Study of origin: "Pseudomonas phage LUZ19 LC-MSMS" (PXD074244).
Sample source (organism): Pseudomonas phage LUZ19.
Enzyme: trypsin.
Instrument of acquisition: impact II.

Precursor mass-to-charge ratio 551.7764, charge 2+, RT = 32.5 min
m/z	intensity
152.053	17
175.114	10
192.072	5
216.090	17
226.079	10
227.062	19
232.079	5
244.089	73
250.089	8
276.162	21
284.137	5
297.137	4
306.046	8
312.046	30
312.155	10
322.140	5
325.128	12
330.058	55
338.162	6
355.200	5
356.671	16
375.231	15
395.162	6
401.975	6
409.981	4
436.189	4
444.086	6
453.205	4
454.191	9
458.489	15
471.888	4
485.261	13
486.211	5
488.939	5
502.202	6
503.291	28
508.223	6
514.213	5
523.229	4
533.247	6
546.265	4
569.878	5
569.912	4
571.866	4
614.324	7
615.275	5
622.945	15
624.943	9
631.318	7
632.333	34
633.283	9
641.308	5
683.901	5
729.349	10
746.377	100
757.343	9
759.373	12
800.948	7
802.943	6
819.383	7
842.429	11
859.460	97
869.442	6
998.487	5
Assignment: DQLNEQVTR (almost certain, 99%)
Modified residues: none; Elemental formula: C44H75N15O18; Mass error: -2.9 ppm; Source protein: Internal virion protein (gp37, A9J7C5); Location: 688-696; Species: Pseudomonas phage; Neutral mass: 1101.538 Da; Stretches of unproven order: D1-Q2, T8-R9
Explained peaks: b2-H2O 226.08; b2-NH3 227.06; b2 244.09; y2 276.16; y3 375.23; b4-H2O 453.21; b4-NH3 454.19; y8-H2O 2+ 485.26; y4 503.29; y5-H2O 614.32; y5 632.33; y6-NH3 729.35; y6 746.38; y7-NH3 842.43; y7 859.46